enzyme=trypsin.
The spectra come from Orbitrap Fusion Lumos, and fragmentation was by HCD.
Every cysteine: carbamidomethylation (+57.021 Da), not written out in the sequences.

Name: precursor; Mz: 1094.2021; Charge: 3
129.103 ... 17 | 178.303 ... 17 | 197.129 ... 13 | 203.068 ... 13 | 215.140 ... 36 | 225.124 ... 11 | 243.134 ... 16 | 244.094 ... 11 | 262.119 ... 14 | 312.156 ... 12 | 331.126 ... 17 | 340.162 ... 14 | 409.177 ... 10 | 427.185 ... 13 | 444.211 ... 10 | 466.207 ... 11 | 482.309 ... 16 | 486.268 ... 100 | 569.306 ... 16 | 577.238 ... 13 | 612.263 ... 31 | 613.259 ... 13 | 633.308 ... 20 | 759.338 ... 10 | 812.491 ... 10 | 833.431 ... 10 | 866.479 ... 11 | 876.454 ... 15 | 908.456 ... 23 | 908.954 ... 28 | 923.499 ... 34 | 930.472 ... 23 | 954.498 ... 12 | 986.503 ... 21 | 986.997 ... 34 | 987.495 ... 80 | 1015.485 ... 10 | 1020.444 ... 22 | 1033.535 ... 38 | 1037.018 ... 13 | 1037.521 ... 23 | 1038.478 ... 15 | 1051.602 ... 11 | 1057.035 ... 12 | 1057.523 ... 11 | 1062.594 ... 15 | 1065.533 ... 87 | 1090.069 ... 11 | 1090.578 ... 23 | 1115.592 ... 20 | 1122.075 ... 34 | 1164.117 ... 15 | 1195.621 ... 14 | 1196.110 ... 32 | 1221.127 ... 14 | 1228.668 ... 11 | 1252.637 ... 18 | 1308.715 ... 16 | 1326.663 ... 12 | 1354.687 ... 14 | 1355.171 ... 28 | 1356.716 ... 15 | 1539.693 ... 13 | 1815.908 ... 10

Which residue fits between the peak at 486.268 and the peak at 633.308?
For a gap of 147.040, the match is methionine (M) with oxidation, with residue mass 147.035.

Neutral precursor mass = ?
3279.584 Da. Working: subtract the proton mass 1.00728 from the m/z, then multiply by 3.

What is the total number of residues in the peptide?
A total of 33 residues.

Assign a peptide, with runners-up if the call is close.
1. ELSDQGFNFIGTGVSGGEEGALKGPSIM(+15.99)PGGQK - 99%

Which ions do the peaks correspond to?
y1-H2O 129.103; SD internal 203.068; a2 215.140; b2-H2O 225.124; b2 243.134; DQ internal 244.094; FN internal 262.119; b3-H2O 312.156; SDQ internal 331.126; PGGQ internal 340.162; b4-H2O 427.185; LSDQ internal 444.211; GFNF internal 466.207; y5 486.268; y6-CH4SO 569.306; b6-H2O 612.263; y6 633.308; b7-H2O 759.338; y8 833.431; y9-CH4SO 866.479; y19-CH4SO(2+) 876.454; y19(2+) 908.456; y19(2+)+i 908.954; y10-CH4SO 923.499; y9 930.472; y21-CH4SO(2+) 954.498; y21(2+) 986.503; y21(2+)+i 986.997; y10 987.495; b9-H2O 1020.444; y23-CH4SO(2+) 1033.535; y22(2+) 1037.018; y22(2+)+i 1037.521; y23-NH3(2+) 1057.035; y23(2+) 1065.533; y24-CH4SO(2+) 1090.069; y24-CH4SO(2+)+i 1090.578; y11 1115.592; y24(2+) 1122.075; y25(2+) 1195.621; y12 1228.668; y26(2+) 1252.637; y28(2+) 1354.687; y14 1356.716; y19 1815.908

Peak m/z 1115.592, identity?
m/z 1115.592 = y11; the last 11 residues (KGPSIMPGGQK), charge 1+.